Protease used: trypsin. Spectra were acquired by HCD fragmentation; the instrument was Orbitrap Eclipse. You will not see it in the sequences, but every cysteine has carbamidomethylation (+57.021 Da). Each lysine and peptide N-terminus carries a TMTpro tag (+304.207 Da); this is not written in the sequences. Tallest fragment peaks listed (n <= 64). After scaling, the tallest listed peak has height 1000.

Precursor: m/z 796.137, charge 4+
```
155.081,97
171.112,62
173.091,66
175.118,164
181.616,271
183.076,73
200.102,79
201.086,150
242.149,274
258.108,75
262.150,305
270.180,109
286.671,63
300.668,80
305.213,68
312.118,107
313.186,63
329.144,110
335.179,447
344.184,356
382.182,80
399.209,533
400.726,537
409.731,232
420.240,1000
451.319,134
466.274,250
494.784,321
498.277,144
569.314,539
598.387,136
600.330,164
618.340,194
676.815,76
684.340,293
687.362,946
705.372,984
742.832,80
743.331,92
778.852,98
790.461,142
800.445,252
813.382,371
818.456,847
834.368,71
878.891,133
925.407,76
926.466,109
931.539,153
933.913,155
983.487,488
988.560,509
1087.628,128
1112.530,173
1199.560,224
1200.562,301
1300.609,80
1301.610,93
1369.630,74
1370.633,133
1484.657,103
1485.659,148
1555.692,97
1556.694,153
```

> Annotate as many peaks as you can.
175.118 [y1], 262.150 [y2], 399.209 [y3], 498.277 [y4], 569.314 [y5], 684.340 [y6], 813.382 [y7], 926.466 [y8], 983.487 [y9], 1112.530 [y10], 1199.560 [y11], 1300.609 [y12], 420.240 [b1], 618.340 [b3], 705.372 [b4], 818.456 [b5], 931.539 [b6], 988.560 [b7], 1087.628 [b8], 382.182 [y3-17], 1369.630 [y13-98], 1484.657 [y14-98], 742.832 [y14-98^2], 1555.692 [y15-98], 600.330 [b3-18], 687.362 [b4-18], 800.445 [b5-18], 790.461 [a5], 171.112 [int LG], 173.091 [int AE-28], 183.076 [int AE-18], 200.102 [int QA], 201.086 [int AE], 242.149 [int LQ], 270.180 [int LGV], 313.186 [int LQA], 329.144 [int QAE], 305.213 [cleaved tag], 743.331 [y14-98^2 iso1], 1200.562 [y11 iso1], 1301.610 [y12 iso1], 1485.659 [y14-98 iso1], 1556.694 [y15-98 iso1]

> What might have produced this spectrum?
* DPTSLLGVLQAEADS[Phospho]TSEGLEDAVHSR - 90%
* DPTSLLGVLQAEADST[Phospho]SEGLEDAVHSR - 5%

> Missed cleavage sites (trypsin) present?
No, none.

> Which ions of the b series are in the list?
b1, b3, b4, b5, b6, b7 and b8.

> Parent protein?
Inverted formin-2 (INF2, Q27J81), residues 1133 to 1159.

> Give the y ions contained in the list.
y1, y2, y3, y4, y5, y6, y7, y8, y9, y10, y11 and y12.